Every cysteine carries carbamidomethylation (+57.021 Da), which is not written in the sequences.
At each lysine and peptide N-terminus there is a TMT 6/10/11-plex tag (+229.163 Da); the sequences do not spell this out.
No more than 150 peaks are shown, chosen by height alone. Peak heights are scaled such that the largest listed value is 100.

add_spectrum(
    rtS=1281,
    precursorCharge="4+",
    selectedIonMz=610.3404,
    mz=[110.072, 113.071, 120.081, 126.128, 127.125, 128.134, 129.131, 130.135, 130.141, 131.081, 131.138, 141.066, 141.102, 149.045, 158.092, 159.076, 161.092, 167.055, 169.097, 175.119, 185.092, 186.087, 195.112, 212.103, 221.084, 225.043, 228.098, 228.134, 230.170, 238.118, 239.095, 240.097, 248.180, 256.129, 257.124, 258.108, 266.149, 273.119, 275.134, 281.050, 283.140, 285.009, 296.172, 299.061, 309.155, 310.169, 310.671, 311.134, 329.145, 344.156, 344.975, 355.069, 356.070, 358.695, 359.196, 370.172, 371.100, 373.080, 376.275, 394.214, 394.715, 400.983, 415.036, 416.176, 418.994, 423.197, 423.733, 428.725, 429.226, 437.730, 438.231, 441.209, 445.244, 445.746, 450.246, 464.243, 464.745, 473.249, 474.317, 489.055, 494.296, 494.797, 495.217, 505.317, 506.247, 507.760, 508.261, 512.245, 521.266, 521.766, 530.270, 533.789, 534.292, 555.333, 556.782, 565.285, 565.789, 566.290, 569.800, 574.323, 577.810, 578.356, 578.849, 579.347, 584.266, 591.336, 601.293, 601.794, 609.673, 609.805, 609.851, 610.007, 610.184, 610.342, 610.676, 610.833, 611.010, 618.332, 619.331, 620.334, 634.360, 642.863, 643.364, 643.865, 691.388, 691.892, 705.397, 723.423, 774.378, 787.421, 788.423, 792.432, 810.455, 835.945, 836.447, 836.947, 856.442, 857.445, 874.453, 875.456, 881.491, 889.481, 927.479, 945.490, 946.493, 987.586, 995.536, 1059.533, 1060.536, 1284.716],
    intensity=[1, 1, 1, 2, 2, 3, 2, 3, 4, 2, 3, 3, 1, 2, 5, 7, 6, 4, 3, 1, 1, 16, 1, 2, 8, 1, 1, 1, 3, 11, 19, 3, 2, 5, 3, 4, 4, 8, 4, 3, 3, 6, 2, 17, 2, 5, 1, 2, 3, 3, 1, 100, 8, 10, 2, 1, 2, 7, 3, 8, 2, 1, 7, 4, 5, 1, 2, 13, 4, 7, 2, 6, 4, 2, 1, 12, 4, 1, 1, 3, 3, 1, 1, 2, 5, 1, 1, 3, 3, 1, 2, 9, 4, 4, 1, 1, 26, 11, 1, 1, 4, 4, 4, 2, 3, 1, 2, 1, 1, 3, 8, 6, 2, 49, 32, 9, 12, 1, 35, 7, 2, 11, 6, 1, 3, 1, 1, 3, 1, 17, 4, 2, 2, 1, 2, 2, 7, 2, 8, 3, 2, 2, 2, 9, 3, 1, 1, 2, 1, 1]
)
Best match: KEEAAPAEPPAPSAEEK
Estimated confidence: strong
Modifications: only the fixed ones
Theoretical neutral mass: 2437.3309 Da
Precursor error: +0.7 ppm
Matched intensity: 15%
Bonds covered: 9 of 16
Protein match: Large-conductance mechanosensitive channel (mscL, A0A6P1ZFL6)
Protein positions: 105-121
Organism: Oceanidesulfovibrio marinus
Neutral mass: 2437.332 Da
Stretches of unproven order: K1-A5, P6-E8, P10-A11
Explained peaks:
m/z 376.28: y_1
m/z 505.32: y_2
m/z 634.36: y_3
m/z 705.40: y_4
m/z 792.43: y_5
m/z 889.48: y_6
m/z 445.24: y_6 2+
m/z 577.81: y_9 2+
m/z 987.59: b_5
m/z 494.30: b_5 2+
m/z 1284.72: b_8
m/z 642.86: b_8 2+
m/z 691.39: b_9 2+
m/z 610.34: prec 4+
m/z 230.17: whole tag
m/z 126.13: reporter ion
m/z 127.13: reporter ion
m/z 128.13: reporter ion
m/z 129.13: reporter ion
m/z 130.14: reporter ion
m/z 130.14: reporter ion
m/z 131.14: reporter ion
m/z 445.75: y_6 2+ isotope
m/z 494.80: b_5 2+ isotope
m/z 643.36: b_8 2+ isotope
m/z 643.87: b_8 2+ 2nd isotope
m/z 691.89: b_9 2+ isotope
Another precursor seems to contribute: M(+15.99)ELPASANAA, 2+, precursor 610.31. Ions: y_2 161.09, y_3 275.13, b_2 506.25, y_7 601.29, b_3 619.33, b_5 787.42, b_6 874.45, b_7 945.49, b_8 1059.53

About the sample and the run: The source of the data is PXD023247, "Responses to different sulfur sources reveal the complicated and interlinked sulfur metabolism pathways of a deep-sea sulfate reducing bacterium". The sample under study is from Oceanidesulfovibrio marinus. Digestion enzyme: trypsin. Mass spectrometer Q Exactive Plus, fragmentation HCD.